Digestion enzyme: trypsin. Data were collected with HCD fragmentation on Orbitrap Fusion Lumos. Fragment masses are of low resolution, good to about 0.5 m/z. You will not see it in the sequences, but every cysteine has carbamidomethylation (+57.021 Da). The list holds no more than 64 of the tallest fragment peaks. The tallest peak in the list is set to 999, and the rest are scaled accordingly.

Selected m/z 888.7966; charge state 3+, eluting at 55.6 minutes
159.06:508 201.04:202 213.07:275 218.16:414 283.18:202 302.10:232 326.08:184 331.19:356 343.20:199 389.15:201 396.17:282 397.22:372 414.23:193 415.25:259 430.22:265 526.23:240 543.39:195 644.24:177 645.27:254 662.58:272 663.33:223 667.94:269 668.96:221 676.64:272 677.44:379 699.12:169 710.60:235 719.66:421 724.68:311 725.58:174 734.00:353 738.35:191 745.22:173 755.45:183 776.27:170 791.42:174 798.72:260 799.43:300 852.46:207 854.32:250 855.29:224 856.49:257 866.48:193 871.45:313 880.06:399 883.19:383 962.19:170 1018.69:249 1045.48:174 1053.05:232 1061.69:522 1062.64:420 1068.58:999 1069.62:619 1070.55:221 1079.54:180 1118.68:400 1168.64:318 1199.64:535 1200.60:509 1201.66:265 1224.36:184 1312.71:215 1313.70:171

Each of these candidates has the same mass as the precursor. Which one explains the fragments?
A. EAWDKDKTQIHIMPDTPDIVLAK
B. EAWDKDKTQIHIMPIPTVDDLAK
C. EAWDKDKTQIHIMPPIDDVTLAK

It's A: EAWDKDKTQIHIMPDTPDIVLAK. Count of matched b and y ions: 16 for A, 13 for B and 11 for C.

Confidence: confident, 99%
Fragment matches: {"y2": 218.16, "y3": 331.19, "y4": 430.22, "y5": 543.39, "y7": 755.45, "y8": 856.49, "y10": 1068.58, "y11": 1199.64, "y12": 1312.71, "b2": 201.04, "b6": 745.22, "b11²⁺": 676.64, "b13²⁺": 798.72, "b18²⁺": 1061.69, "b21²⁺": 1224.36, "y7-NH3": 738.35, "b11-H2O²⁺": 667.94, "prec-H2O³⁺": 883.19, "imm. W": 159.06, "y10 iso1": 1069.62, "y11 iso1": 1200.60, "y12 iso1": 1313.70}